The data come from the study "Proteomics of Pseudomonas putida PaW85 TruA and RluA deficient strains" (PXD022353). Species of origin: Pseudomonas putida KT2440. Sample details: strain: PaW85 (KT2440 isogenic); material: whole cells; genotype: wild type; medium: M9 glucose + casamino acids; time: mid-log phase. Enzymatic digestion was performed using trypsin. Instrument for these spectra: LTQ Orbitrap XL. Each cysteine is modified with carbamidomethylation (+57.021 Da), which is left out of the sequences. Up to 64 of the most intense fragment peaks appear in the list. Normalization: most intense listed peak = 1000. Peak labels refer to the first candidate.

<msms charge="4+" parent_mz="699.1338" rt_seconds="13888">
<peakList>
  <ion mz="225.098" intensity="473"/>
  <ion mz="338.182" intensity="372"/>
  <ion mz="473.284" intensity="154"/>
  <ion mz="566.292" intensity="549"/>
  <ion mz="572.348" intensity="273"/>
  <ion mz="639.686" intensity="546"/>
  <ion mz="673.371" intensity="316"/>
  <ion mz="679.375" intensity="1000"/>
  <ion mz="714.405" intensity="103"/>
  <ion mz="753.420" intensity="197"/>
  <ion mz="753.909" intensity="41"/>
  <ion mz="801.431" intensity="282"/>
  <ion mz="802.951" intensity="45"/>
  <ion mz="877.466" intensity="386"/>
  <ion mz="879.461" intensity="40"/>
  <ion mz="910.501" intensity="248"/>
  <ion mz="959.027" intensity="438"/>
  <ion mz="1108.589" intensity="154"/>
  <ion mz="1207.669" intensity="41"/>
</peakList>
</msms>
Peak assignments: 714.405: y6 | 801.431: y7 | 1108.589: y10 | 1207.669: y11 | 753.420: y14^2 | 802.951: y15^2 | 910.501: y18^2 | 959.027: y19^2 | 639.686: y19^3 | 673.371: y20^3 | 225.098: b2 | 338.182: b3 | 566.292: b5 | 679.375: b6 | 877.466: b8
Putative IDs:
* SHIIDLPTPGSAVAQVVGHISPEDLLK (very high, 99%)
Formula: C125H205N33O39
Monoisotopic mass: 2792.5072 Da
Precursor error: -0.4 ppm
Backbone bonds with an ion: 13 of 26